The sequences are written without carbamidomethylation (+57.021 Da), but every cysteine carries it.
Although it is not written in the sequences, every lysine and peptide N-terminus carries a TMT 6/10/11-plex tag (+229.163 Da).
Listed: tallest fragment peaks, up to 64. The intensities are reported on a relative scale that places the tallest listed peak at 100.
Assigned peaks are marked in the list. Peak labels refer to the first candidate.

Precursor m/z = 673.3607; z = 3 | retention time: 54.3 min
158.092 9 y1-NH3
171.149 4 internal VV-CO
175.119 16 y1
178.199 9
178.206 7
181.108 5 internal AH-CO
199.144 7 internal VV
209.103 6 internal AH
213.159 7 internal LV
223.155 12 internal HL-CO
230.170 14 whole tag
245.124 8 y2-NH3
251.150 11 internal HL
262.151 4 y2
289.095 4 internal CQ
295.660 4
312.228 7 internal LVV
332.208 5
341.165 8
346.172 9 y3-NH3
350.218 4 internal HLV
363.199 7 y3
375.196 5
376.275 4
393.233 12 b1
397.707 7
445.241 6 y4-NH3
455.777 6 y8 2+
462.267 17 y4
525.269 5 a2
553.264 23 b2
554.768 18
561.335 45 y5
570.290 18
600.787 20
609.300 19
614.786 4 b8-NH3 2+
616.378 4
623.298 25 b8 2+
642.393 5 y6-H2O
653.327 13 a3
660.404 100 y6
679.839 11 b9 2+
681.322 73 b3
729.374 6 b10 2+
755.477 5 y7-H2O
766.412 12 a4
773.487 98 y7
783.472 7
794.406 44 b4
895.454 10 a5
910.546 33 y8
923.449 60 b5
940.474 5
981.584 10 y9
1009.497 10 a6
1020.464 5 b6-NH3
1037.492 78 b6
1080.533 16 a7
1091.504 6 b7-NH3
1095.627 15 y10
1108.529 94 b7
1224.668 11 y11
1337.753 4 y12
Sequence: YCQLENAHLVVVTSR, almost certain, 99%
PTMs: only the fixed ones
Molecular formula: C85[13C]4H145N24[15N]O26S
Theoretical neutral mass: 2017.0618 Da
Matched intensity: 88%
Bond coverage: 14 of 14
Protein: Asialoglycoprotein receptor 1 (Asgr1, P34927)
Location: 180-194
Taxon: Mus musculus
Measured neutral mass: 2017.060 Da
Order taken from the database: none

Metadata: The sample derives from Mus musculus. Proteolytic enzyme: trypsin. For these measurements the instrument was Orbitrap Fusion Lumos and fragmentation was done by HCD.